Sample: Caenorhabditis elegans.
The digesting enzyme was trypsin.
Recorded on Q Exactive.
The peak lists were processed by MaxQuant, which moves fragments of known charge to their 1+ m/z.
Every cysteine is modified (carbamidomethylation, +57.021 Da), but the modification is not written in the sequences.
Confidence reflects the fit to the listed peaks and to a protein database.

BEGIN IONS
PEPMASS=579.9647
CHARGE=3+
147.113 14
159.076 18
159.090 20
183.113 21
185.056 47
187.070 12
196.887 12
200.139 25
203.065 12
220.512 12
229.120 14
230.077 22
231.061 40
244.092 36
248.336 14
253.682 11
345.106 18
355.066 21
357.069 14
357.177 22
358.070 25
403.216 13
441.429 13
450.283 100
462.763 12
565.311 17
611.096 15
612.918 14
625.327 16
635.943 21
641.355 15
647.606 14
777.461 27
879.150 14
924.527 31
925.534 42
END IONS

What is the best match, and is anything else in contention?
DDNIDAGLFVLDFRK, probability 99%

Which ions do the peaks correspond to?
147.113 (y_1) | 203.065 (a_2) | 231.061 (b_2) | 244.092 (int DAG) | 345.106 (b_3) | 357.177 (int IDAG) | 450.283 (y_3) | 462.763 (y_7²⁺) | 565.311 (y_4) | 777.461 (y_6) | 924.527 (y_7)